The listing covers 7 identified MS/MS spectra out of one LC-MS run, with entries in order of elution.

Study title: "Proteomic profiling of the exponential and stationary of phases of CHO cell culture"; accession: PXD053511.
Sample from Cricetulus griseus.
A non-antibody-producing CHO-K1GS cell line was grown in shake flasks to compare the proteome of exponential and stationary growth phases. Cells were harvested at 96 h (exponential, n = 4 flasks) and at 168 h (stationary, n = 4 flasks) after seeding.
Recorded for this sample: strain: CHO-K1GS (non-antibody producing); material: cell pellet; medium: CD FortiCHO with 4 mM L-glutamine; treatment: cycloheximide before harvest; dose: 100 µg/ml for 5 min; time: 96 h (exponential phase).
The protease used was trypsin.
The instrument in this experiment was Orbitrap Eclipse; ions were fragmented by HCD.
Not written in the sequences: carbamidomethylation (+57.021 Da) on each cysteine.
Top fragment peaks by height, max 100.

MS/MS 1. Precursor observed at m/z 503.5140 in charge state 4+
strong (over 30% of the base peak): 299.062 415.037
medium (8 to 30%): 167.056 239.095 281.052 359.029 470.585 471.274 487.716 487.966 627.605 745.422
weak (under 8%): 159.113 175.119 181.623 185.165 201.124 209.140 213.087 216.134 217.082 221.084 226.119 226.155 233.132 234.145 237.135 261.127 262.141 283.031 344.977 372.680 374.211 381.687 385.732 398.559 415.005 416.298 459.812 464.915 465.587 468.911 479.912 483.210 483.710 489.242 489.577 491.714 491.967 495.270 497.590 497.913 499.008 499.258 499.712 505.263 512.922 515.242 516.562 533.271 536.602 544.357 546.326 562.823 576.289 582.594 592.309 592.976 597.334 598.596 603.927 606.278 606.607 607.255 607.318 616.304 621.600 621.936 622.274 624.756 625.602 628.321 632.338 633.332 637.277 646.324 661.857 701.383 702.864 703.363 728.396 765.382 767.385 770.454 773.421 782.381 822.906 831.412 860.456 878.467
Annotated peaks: 468.911 = y14+++ | 616.304 = b11++ | 592.309 = y17+++ | 536.602 = b15+++ | 209.140 = a2+ | 237.135 = b2+ | 512.922 = b14+++ | 499.008 = precursor-H2O++++ | 831.412 = y16++ | 607.318 = b5+ | 703.363 = y14++ isotope | 546.326 = y6+ | 499.258 = precursor-NH3++++ | 489.242 = b13+++ | 702.864 = y14++ | 767.385 = y15++ | 576.289 = y12++ | 822.906 = y16-NH3++
First choice: HVIQEPRPCGGPHAAVGTK, probability 0.90
Matched intensity: 12% | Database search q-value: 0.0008

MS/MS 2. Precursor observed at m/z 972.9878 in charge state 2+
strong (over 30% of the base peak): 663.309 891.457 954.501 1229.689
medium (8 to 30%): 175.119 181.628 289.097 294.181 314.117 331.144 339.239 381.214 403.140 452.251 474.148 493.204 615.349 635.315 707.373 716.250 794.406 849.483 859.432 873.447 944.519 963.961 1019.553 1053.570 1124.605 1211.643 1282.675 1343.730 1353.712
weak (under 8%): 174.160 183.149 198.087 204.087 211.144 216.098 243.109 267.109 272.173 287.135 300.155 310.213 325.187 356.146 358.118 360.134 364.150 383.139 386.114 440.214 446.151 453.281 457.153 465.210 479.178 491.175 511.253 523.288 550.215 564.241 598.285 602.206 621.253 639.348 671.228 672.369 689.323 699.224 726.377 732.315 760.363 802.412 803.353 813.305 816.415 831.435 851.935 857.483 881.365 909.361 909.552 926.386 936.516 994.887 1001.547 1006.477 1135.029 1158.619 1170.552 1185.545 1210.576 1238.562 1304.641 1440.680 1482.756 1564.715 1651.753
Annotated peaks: 954.501 = y9+ | 1211.643 = y12+ | 1053.570 = y10+ | 1282.675 = y13+ | 175.119 = y1+ | 1124.605 = y11+ | 1353.712 = y14+ | 325.187 = internal AVPG | 300.155 = b3+ | 803.353 = b8-H2O+ | 479.178 = internal ADYE | 272.173 = y2+ | 1482.756 = y15+ | 364.150 = internal YEA
First choice: IADYEAASAVPGVTAEQPR, probability 0.99
Matched intensity: 19% | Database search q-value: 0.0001

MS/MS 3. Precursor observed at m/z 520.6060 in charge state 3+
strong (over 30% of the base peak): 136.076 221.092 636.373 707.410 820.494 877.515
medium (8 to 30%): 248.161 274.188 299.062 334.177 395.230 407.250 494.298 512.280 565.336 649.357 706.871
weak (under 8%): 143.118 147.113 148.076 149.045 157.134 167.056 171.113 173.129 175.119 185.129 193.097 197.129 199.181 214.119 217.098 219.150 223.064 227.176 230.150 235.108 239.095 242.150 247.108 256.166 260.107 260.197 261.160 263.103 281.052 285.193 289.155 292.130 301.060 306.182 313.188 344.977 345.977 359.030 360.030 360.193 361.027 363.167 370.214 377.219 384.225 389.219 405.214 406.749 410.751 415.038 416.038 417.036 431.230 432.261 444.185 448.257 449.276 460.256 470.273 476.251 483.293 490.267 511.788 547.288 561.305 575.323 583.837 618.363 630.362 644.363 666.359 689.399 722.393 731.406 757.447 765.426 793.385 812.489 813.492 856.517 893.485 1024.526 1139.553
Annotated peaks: 274.188 = y2+ | 649.357 = y11++ | 706.871 = y12++ | 583.837 = y10++ | 263.103 = b2+ | 235.108 = a2+ | 470.273 = y8++ | 175.119 = y1+ | 575.323 = y10-NH3++ | 389.219 = y3+ | 370.214 = y6++ | 722.393 = y6-NH3+
First choice: FDMQVTVPRPDVR, probability 0.90
Matched intensity: 9% | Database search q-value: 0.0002

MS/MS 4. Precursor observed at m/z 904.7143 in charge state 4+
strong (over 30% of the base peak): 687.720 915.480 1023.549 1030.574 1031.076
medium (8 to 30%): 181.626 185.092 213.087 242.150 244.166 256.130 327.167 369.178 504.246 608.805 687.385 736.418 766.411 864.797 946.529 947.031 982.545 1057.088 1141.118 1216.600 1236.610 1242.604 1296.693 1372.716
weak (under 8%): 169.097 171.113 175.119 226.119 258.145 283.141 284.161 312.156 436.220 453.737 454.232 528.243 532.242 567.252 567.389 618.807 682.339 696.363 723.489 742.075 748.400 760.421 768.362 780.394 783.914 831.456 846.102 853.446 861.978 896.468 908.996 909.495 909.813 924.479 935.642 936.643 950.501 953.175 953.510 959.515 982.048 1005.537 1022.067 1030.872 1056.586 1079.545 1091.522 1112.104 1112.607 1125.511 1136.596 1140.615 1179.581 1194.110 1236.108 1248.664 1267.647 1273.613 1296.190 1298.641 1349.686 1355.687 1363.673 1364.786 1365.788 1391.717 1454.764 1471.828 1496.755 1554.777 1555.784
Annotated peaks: 915.480 = y25+++ | 256.130 = b3+ | 1372.716 = y25++ | 736.418 = y14++ | 327.167 = b4+ | 185.092 = b2+ | 1057.088 = y20++ isotope | 528.243 = b6+ | 953.510 = y26+++ isotope | 1471.828 = y14+ | 760.421 = y7+ | 1136.596 = y21++ | 1056.586 = y20++ | 1194.110 = y22++ | 1267.647 = y23++ | 953.175 = y26+++ | 567.252 = b7-H2O+
First choice: [Acetyl]-AAAANSGSSLPLFDCPTWAGKPPPGLHLDVVKGDK, probability 0.90
Matched intensity: 19% | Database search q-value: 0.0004
Apparently also in the isolation window: AVSPPNKETVPDVGYPAGIDEINEADLVRPLLPK, charge 4, m/z 904.24; its peaks: 171.113 = b2+ | 244.166 = y2+ | 258.145 = b3+ | 567.389 = y5+ | 723.489 = y6+ | 924.479 = b9+ | 935.642 = y8+ | 1023.549 = b10+ | 1364.786 = y12+ | 1391.717 = b14+ | 1554.777 = b15+

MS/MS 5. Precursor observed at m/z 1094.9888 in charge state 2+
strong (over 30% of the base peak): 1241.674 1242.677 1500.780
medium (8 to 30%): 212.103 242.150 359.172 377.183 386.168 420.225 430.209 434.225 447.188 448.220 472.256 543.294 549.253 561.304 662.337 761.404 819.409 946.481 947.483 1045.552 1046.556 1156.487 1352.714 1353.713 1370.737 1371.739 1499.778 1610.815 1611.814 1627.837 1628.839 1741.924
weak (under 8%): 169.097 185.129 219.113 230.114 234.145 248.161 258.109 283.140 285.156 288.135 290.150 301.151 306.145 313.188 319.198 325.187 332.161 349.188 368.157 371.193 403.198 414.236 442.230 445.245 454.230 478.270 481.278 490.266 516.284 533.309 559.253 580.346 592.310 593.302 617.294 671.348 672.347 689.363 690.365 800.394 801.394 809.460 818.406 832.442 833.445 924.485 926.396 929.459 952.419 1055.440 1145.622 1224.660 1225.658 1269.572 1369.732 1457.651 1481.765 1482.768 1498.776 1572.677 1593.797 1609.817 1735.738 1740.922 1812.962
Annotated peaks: 1156.487 = y10+ | 1572.677 = y14+ | 926.396 = y8+ | 454.230 = b5+ | 1457.651 = y13+ | 1269.572 = y11+ | 952.419 = y17++ | 234.145 = y2+ | 617.294 = b6+ | 1735.738 = y15+ | 593.302 = y5+ | 1055.440 = y9+ | 478.270 = y4+
First choice: LGDPAYDSTITESMDDMLSK, probability 0.90
Matched intensity: 8% | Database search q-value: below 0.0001
Apparently also in the isolation window: ASAFALQEQPVVNAVIDDATK, charge 2, m/z 1094.07; its peaks: 230.114 = b3+ | 248.161 = y2+ | 319.198 = y3+ | 377.183 = b4+ | 434.225 = y4+ | 448.220 = b5+ | 549.253 = y5+ | 561.304 = b6+ | 662.337 = y6+ | 689.363 = b7+ | 761.404 = y7+ | 818.406 = b8+ | 832.442 = y8+ | 946.481 = y9+ | 1045.552 = y10+ | 1241.674 = y12+ | 1369.732 = y13+ | 1498.776 = y14+

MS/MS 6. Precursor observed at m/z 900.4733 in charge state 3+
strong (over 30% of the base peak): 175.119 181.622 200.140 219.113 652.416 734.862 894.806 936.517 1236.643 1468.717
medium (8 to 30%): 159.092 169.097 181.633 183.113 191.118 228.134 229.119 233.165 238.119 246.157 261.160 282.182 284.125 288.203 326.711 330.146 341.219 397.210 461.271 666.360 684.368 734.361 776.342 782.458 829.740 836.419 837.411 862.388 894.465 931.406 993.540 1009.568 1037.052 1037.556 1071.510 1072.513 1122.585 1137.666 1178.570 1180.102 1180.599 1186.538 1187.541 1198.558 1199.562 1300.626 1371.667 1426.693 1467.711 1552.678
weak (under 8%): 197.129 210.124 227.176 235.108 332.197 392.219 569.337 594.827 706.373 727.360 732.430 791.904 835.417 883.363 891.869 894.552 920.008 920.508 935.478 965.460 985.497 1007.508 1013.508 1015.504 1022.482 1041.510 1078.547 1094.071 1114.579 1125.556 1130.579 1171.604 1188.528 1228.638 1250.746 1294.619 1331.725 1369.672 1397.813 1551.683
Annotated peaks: 652.416 = y6+ | 894.806 = precursor-NH3+++ | 936.517 = y16++ | 1236.643 = y22++ | 200.140 = a2+ | 175.119 = y1+ | 1180.599 = y21++ isotope | 1009.568 = y9+ | 894.465 = precursor-H2O+++ | 228.134 = b2+ | 1122.585 = y20++ | 1037.556 = y18++ isotope | 837.411 = b15-NH3++ | 1137.666 = y10+ | 993.540 = y17++ | 1180.102 = y21++ | 1037.052 = y18++ | 326.711 = y6++ | 246.157 = y2+ | 341.219 = b3+ | 1397.813 = y12+ | 1015.504 = b18-H2O++ | 210.124 = b2-H2O+ | 1250.746 = y11+ | 1094.071 = y19++ | 569.337 = y10++
First choice: QVLDGNSNPYDVFLKDLEPPIVAR, probability 0.99
Matched intensity: 36% | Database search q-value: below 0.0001
Apparently also in the isolation window: AFIPAIDSFGFETDLR, charge 2, m/z 899.96; its peaks: 219.113 = b2+ | 288.203 = y2+ | 332.197 = b3+ | 1071.510 = y9+ | 1186.538 = y10+ | 1467.711 = y13+

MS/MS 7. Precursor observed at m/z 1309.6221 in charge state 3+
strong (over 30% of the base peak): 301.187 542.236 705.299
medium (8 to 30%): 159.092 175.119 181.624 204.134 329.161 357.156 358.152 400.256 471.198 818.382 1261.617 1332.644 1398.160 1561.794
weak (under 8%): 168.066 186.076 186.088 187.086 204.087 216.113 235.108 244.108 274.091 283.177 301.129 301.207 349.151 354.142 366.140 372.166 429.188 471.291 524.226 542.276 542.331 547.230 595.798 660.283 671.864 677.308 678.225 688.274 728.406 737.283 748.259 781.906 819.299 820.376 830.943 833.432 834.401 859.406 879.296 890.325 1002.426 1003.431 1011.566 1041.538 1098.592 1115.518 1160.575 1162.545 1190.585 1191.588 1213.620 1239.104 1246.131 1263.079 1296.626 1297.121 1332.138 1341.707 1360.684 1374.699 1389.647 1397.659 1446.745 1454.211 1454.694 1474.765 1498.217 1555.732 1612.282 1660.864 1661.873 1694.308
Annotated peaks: 542.236 = b5+ | 301.187 = y3+ | 705.299 = b6+ | 471.198 = b4+ | 357.156 = b3+ | 159.092 = W immonium | 818.382 = b7+ | 1332.644 = y26++ isotope | 358.152 = internal GWN | 1398.160 = y27++ isotope | 329.161 = a3+ | 1561.794 = y15+ | 204.134 = y2+ | 400.256 = y4+ | 1297.121 = y25++ isotope | 244.108 = internal GW | 1239.104 = y24++ | 728.406 = y7+ | 1661.873 = y16+ isotope | 542.331 = y6+ | 283.177 = y3-H2O+ | 349.151 = internal NAY | 301.129 = internal WN | 688.274 = b6-NH3+ | 1660.864 = y16+ | 1098.592 = y11+ | 471.291 = y5+ | 1397.659 = y27++ | 1332.138 = y26++ | 1213.620 = y12+ | 1002.426 = b9-H2O+ | 429.188 = internal GWNA | 830.943 = y16++ | 1011.566 = y10+ | 1296.626 = y25++ | 216.113 = internal GW-CO | 1115.518 = b10-H2O+ | 677.308 = a6+ | 1341.707 = y13+ | 524.226 = b5-H2O+ | 1454.211 = y28++ | 372.166 = internal WNA | 235.108 = internal AY | 186.088 = internal NA
First choice: [Acetyl]-AGWNAYIDSLMADGTCQDAAIVGYKDSPSVWAAVPGK, probability 0.99
Matched intensity: 75% | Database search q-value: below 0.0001